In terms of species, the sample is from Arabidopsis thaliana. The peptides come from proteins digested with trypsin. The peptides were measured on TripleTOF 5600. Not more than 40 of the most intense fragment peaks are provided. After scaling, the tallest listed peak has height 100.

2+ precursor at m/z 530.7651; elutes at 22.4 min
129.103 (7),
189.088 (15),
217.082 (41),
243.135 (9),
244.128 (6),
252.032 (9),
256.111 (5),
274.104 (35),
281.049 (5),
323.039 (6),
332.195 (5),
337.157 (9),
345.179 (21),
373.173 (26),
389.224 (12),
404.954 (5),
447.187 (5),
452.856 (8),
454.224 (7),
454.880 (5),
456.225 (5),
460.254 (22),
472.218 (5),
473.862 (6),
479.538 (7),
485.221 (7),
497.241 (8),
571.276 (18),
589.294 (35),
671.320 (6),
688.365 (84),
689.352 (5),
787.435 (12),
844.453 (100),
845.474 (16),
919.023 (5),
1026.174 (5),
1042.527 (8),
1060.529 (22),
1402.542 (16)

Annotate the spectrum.
y1-H2O	129.103
a2	189.088
b2	217.082
y2-NH3	244.128
b3	274.104
y3	332.195
a4	345.179
b4	373.173
y5	460.254
y6	589.294
y7	688.365
y8	787.435
y9	844.453
prec	1060.529

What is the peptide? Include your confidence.
1. SEGVVEAGANK [0.99]

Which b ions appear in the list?
b2, b3 and b4.